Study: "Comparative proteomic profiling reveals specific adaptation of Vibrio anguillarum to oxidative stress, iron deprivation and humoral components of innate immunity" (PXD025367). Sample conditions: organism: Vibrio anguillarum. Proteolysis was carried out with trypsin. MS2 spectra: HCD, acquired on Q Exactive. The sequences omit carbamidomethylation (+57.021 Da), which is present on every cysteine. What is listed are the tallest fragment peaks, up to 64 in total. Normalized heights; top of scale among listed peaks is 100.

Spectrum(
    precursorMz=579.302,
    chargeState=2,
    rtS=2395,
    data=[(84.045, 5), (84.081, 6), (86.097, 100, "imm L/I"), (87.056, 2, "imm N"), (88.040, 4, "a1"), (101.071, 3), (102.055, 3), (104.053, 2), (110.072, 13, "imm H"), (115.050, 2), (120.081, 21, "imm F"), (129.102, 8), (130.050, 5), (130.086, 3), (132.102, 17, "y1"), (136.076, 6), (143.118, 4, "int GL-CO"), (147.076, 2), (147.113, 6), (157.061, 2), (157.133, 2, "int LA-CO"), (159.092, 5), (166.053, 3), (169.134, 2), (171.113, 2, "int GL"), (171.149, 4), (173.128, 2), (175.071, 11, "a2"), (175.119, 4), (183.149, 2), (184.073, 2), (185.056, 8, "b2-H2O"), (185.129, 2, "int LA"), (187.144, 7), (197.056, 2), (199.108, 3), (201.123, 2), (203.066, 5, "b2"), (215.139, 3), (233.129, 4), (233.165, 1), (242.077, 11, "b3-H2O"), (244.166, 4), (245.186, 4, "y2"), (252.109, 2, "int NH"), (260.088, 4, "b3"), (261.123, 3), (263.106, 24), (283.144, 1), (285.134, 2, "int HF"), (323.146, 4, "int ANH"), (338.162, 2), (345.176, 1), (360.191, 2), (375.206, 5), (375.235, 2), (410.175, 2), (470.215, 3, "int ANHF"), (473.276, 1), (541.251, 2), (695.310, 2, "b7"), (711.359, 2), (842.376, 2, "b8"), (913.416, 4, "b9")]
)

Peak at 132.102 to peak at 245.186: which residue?
Gap 113.084: leucine or isoleucine (L/I), residue mass 113.084.

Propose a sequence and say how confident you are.
DSGLANHFAIL
Certainty: 99%

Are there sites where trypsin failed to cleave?
Count: 0.

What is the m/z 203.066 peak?
Identity of m/z 203.066: b2 - the first 2 residues (DS), charge 1+.

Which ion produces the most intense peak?
The signal at m/z 86.097 is annotated imm L/I: the immonium ion of leucine or isoleucine.

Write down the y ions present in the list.
y1 and y2.